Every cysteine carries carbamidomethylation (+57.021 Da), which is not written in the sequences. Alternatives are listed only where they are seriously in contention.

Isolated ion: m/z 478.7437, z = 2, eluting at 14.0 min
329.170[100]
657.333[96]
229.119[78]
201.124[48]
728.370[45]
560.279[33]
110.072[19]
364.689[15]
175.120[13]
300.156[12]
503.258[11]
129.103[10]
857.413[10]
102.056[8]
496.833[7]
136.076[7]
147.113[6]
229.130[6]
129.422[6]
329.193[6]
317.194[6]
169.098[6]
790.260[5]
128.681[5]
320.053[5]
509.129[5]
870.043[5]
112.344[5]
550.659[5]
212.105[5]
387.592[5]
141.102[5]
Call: VEAPGGEAAR
P(correct): 99%
Molecular formula: C39H65N13O15; Calculated monoisotopic mass: 955.4723 Da; Error: +0.6 ppm; Intensity explained: 83%; Bonds covered: 7 of 9; From protein: Probable fatty acyl-CoA transferase Rv3272 (Rv3272, P96877); Location: 41-50; Organism: Mycobacterium tuberculosis; Precursor neutral mass: 955.473 Da; Residues the ladder does not order: G6-E7
Peaks accounted for:
102.056: immonium E
141.102: internal AP-CO
169.098: internal AP
175.120: y1
201.124: a2
212.105: internal PGG
229.119: b2
229.130: y2-NH3
300.156: b3
317.194: y3
329.170: y7^2
364.689: y8^2
503.258: y5
560.279: y6
657.333: y7
728.370: y8
857.413: y9

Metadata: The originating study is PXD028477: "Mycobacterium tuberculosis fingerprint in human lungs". Species listed for the study: Homo sapiens and Mycobacterium tuberculosis H37Rv. Conditions of this sample: material: exhaled breath condensate; extract: total protein, trypsin digest. Digestion of the proteins employed trypsin. MS used: Q Exactive HF-X.